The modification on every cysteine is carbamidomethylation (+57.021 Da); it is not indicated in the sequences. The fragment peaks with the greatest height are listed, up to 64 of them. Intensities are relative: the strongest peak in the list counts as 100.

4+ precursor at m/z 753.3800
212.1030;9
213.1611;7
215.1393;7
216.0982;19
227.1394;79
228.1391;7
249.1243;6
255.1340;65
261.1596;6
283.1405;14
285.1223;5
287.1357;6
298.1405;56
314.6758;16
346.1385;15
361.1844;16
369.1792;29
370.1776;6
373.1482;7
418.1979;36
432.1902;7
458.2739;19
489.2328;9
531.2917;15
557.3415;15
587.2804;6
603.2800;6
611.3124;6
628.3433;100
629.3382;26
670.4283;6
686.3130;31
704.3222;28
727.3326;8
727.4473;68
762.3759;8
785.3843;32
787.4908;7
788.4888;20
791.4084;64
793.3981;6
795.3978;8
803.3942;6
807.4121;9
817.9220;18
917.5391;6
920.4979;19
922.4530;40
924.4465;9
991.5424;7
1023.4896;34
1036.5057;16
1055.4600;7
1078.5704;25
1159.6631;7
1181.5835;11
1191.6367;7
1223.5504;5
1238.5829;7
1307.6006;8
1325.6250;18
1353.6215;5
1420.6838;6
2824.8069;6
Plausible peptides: {"(+42.01)-DIDIRKDLYANNVLSGGTTMYPGIADR": "probable, 90%"}
Precursor mass error: +1.4 ppm
Matched peaks:
ion	m/z
y3 +ADR	361.1844
y5 +GI	531.2917
y6 +P	628.3433
y6++	314.6758
y7 +Y	791.4084
y8 +M	922.4530
y9 +T	1023.4896
y12 +GGT	1238.5829
y13 +S	1325.6250
y6-NH3	611.3124
y13-H2O	1307.6006
y14-H2O	1420.6838
int. GGT	216.0982

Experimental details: Sample organism: Homo sapiens. Recorded for this sample: material: colon mucosa biopsy (sigmoid); clinical group: ulcerative colitis (non-inflamed tissue); method: nanoLC C18, Q Exactive Plus, positive DDA, label-free. The fragments were produced by HCD.